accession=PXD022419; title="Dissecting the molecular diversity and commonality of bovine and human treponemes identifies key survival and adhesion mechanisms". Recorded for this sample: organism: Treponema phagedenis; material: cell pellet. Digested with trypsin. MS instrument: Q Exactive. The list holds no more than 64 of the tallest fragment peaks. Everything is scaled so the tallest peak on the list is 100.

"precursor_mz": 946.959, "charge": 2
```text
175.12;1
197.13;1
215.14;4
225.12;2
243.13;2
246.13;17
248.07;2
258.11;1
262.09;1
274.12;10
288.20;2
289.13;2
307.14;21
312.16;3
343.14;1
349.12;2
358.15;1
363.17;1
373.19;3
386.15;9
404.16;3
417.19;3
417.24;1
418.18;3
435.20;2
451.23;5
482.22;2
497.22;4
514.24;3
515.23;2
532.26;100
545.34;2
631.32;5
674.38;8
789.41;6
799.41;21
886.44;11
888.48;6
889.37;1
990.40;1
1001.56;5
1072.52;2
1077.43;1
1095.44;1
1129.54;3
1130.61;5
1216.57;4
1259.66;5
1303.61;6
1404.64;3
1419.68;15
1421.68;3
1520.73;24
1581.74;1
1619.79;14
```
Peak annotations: {"y(1)": 175.12, "y(2)": 288.20, "y(3)": 417.24, "y(4)": 545.34, "y(5)": 674.38, "y(6)": 789.41, "y(7)": 888.48, "y(8)": 1001.56, "y(9)": 1130.61, "y(10)": 1259.66, "y(11)": 1419.68, "y(12)": 1520.73, "y(13)": 1619.79, "b(2)": 274.12, "b(3)": 373.19, "a(2)": 246.13}
Suggested sequence: C[Carbamidomethyl]IVTC[Carbamidomethyl]EELVDEKEIR
Certainty: 0.99
Modifications: carbamidomethylation on C1 and carbamidomethylation on C5 | Formula: C78H133N21O29S2 | Theoretical neutral mass: 1891.9019 Da | Share of listed intensity explained: 34% | Bond coverage: 13 of 14 | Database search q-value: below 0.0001 | Observed mass: 1891.903 Da | Order taken from the database: C1-I2